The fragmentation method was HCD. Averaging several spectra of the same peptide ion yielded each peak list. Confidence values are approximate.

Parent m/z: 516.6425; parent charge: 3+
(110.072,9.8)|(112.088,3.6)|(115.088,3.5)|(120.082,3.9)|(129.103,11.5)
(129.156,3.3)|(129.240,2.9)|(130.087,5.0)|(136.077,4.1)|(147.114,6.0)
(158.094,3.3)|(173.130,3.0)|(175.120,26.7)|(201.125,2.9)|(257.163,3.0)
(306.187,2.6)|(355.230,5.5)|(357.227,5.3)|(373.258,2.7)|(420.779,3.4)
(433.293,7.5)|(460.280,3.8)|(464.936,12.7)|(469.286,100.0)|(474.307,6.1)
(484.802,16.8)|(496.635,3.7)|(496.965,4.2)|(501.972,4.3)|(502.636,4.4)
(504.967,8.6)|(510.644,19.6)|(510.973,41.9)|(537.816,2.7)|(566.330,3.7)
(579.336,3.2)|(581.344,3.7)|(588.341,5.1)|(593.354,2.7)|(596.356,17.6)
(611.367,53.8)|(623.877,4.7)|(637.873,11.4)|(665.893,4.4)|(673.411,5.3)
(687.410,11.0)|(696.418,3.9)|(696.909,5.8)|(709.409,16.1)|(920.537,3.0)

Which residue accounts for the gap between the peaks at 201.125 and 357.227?
They sit 156.102 apart, and that matches arginine (R) (residue mass 156.101).

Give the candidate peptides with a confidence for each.
LSRPVRLDHTVVR
Estimated confidence: 99%

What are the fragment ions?
y1 at 175.120, y3 at 373.258, y4 at 474.307, y5 at 611.367, y5²⁺ at 306.187, y10²⁺ at 596.356, b2 at 201.125, b3 at 357.227, b6²⁺ at 355.230, b8²⁺ at 469.286, b9²⁺ at 537.816, b10²⁺ at 588.341, b11²⁺ at 637.873, b12²⁺ at 687.410, y1-NH3 at 158.094, y2-NH3 at 257.163, y5-H2O at 593.354, y11-NH3²⁺ at 665.893, y12-NH3²⁺ at 709.409, b8-NH3 at 920.537, b8-H2O²⁺ at 460.280, b10-H2O²⁺ at 579.336, a2 at 173.130, prec-H2O³⁺ at 510.644, prec-NH3³⁺ at 510.973, internal PVRLD at 581.344, Imm-H at 110.072, Imm-R-NH3 at 112.088

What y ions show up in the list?
y1, y3, y4, y5 and y10.

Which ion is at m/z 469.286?
Peak m/z 469.286 -> b8²⁺: the first 8 residues (LSRPVRLD), charge 2+.